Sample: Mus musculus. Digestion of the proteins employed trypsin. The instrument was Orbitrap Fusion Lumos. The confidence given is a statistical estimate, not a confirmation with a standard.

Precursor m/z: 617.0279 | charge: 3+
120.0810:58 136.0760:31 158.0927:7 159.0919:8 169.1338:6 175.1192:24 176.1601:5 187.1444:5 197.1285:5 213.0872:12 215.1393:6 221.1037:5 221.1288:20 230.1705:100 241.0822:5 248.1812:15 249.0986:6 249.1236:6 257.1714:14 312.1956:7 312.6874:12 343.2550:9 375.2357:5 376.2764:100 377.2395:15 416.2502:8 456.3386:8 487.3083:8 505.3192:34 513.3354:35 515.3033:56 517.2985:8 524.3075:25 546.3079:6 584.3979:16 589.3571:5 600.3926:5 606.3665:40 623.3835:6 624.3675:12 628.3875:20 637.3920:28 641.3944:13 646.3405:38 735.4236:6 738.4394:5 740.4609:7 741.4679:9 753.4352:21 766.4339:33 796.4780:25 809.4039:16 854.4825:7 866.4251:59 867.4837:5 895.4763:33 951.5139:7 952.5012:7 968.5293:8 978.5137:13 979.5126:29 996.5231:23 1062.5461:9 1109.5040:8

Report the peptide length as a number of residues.
Residue count: 11.

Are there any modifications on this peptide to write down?
Yes, the peptide bears a TMT 6/10/11-plex tag on the N-terminus and a TMT 6/10/11-plex tag on K11.

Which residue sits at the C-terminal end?
Lysine, written K.

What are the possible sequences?
#1 [TMT6plex]-FFLEETLVQHK[TMT6plex] - secure, 99%

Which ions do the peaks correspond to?
376.2764 (y1) | 230.1705 (cleaved tag) | 120.0810 (immonium F) | 513.3354 (y2) | 895.4763 (b5) | 766.4339 (b4) | 637.3920 (b3) | 524.3075 (b2) | 996.5231 (b6) | 377.2395 (b1) | 257.1714 (y2(2+)) | 641.3944 (y3) | 978.5137 (b6-H2O) | 624.3675 (y3-NH3) | 312.6874 (y3-NH3(2+)) | 968.5293 (a6) | 740.4609 (y4) | 623.3835 (y3-H2O) | 738.4394 (a4) | 867.4837 (a5)